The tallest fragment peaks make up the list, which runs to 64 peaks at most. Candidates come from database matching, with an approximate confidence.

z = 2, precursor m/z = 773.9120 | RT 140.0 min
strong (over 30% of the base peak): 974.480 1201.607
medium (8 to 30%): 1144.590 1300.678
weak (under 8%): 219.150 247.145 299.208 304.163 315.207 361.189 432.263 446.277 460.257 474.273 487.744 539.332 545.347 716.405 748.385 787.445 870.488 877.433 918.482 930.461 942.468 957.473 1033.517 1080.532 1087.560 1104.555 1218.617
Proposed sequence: VFVGGIPETLTEER
Match confidence: very high, 99%
Modifications: none
Formula: C69H111N17O23
Calculated mass: 1545.8039 Da
Error: +3.6 ppm
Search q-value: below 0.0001
Order not shown by the fragments: V1-F2, T9-E12, E13-R14
Matched peaks: 974.480 = y8; 1201.607 = y11; 1300.678 = y12; 1144.590 = y10; 748.385 = y6; 1087.560 = y9; 877.433 = y7; 219.150 = a2; 247.145 = b2; 361.189 = FVGG internal; 432.263 = a5; 304.163 = y2; 487.744 = y8++; 460.257 = b5

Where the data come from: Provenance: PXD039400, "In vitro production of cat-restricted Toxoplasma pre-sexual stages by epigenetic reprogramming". The study covers Homo sapiens and Toxoplasma gondii RH. Experimental condition: strain: RH AP2XII-1 mAID / AP2XI-2 mAID; material: infected human foreskin fibroblast cells; genotype: AP2XII-1 and AP2XI-2 conditional double knockdown (auxin-inducible degron); treatment: indole-3-acetic acid (AP2 depletion); time: 48 h; medium: DMEM with 10% fetal bovine serum. The proteins had been digested by trypsin. MS used: Q Exactive HF.